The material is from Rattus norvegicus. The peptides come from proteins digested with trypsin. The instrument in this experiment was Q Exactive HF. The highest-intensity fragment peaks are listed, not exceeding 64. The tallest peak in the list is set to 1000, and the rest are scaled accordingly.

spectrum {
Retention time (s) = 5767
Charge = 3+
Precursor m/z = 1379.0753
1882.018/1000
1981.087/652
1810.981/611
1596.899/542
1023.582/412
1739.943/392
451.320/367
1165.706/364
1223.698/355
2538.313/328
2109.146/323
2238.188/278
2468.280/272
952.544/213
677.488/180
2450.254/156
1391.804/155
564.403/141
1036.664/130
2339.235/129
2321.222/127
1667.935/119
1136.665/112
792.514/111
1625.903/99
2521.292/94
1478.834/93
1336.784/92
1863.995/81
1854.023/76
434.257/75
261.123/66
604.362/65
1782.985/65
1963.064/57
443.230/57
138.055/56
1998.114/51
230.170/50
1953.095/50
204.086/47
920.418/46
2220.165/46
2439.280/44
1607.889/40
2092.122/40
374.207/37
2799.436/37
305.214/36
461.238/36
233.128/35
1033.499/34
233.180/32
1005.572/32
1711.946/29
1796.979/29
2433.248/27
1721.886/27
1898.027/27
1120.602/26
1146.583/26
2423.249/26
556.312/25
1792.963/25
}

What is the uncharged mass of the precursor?
Multiplying (m/z − 1.00728) by 3 gives a neutral mass of 4134.204 Da.

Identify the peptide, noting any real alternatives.
[+304.2071]-EGIK[+304.2071]EPESFNAAVQETEAPYISIAC[+57.0215]DLIK[+304.2071]
Match probability: 99%

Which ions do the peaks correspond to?
mz,ion
451.32,y1
564.40,y2
677.49,y3
792.51,y4
952.54,y5
1023.58,y6
1136.67,y7
1223.70,y8
1336.78,y9
1596.90,y11
1667.94,y12
1796.98,y13
1898.03,y14
434.26,b1
604.36,b3
1036.66,b4
1165.71,b5
1391.80,b7
1478.83,b8
1625.90,b9
1739.94,b10
1810.98,b11
1882.02,b12
1981.09,b13
2109.15,b14
2238.19,b15
2339.24,b16
2468.28,b17
2799.44,b20
1005.57,y6-H2O
1607.89,b9-H2O
1792.96,b11-H2O
1864.00,b12-H2O
1963.06,b13-H2O
2092.12,b14-NH3
2220.17,b15-H2O
2321.22,b16-H2O
2450.25,b17-H2O
2521.29,b18-H2O
1711.95,a10
1782.99,a11
1854.02,a12
1953.10,a13
233.13,int(PY-CO)
261.12,int(PY)
374.21,int(PYI)
461.24,int(PYIS)
305.21,tag ion

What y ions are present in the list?
y1, y2, y3, y4, y5, y6, y7, y8, y9, y11, y12, y13 and y14.